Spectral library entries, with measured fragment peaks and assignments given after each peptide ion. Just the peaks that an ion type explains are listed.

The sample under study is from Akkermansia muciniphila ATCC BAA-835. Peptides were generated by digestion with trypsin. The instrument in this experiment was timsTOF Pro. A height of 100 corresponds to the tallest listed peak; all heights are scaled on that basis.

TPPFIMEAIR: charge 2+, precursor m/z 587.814
m/z: 296.162 | I: 2 [b3+] / m/z: 374.176 | I: 2 [IME internal] / m/z: 431.240 | I: 3 [y7-H2O++] / m/z: 455.268 | I: 1 [PPFI internal] / m/z: 471.261 | I: 2 [y4-NH3+] / m/z: 528.313 | I: 3 [a5+] / m/z: 556.307 | I: 9 [b5+] / m/z: 579.315 | I: 3 [parent-NH3++] /
m/z: 619.323 | I: 12 [y5+] / m/z: 732.403 | I: 14 [y6+] / m/z: 816.399 | I: 2 [b7+] / m/z: 879.475 | I: 9 [y7+] / m/z: 976.527 | I: 100 [y8+] / m/z: 1073.579 | I: 86 [y9+] / m/z: 1174.622 | I: 40 [parent+]
Confidence: 0.99

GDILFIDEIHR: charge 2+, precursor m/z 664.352
m/z: 258.143 | I: 7 [a3+] / m/z: 286.139 | I: 37 [b3+] / m/z: 371.230 | I: 11 [a4+] / m/z: 374.242 | I: 3 [ILF internal] / m/z: 381.212 | I: 3 [b4-H2O+] / m/z: 399.220 | I: 10 [b4+] / m/z: 425.262 | I: 8 [y3+] / m/z: 518.292 | I: 11 [a5+] /
m/z: 521.784 | I: 23 [y8++] / m/z: 528.283 | I: 4 [b5-H2O+] / m/z: 536.288 | I: 2 [y4-H2O+] / m/z: 546.289 | I: 24 [b5+] / m/z: 554.302 | I: 20 [y4+] / m/z: 578.329 | I: 5 [y9++] / m/z: 631.380 | I: 3 [a6+] / m/z: 641.360 | I: 1 [b6-H2O+] /
m/z: 652.299 | I: 5 [y5-NH3+] / m/z: 659.372 | I: 10 [b6+] / m/z: 669.327 | I: 57 [y5+] / m/z: 764.403 | I: 3 [y6-H2O+] / m/z: 782.412 | I: 94 [y6+] / m/z: 929.481 | I: 78 [y7+] / m/z: 1042.564 | I: 12 [y8+] / m/z: 1327.693 | I: 100 [parent+]
Confidence: 0.99

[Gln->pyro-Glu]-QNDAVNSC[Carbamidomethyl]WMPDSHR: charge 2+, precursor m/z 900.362
m/z: 412.145 | I: 4 [b4+] / m/z: 511.214 | I: 1 [b5+] / m/z: 611.287 | I: 11 [y5+] / m/z: 928.407 | I: 2 [y7+] / m/z: 1058.400 | I: 1 [b9+] / m/z: 1799.715 | I: 100 [parent+]
Confidence: 0.99